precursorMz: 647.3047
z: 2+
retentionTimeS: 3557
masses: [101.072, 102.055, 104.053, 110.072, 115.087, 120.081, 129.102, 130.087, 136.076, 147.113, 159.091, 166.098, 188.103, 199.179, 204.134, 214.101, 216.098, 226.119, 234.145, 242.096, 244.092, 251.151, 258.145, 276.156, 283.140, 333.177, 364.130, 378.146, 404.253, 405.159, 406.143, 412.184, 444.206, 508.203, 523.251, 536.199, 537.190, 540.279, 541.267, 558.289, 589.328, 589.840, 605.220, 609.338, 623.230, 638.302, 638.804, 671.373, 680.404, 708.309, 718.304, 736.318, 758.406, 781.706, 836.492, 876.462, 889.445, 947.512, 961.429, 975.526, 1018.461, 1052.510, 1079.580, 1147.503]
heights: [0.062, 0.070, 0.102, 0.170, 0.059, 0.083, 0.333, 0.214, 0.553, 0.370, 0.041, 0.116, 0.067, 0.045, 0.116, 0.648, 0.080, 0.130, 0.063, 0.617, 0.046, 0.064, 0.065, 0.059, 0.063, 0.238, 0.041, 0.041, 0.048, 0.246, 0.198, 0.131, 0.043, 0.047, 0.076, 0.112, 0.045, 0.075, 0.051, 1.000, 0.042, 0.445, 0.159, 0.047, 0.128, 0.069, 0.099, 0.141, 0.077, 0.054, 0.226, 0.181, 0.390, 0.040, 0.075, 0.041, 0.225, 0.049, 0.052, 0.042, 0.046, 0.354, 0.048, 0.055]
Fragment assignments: none
Peptide call: not identified

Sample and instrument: The sample originates from Mus musculus. The sample: strain: C57BL/10J; extract: SDS lysate, MED FASP LysC and trypsin digest. Enzyme: trypsin. Spectra from Q Exactive HF, fragmentation method HCD.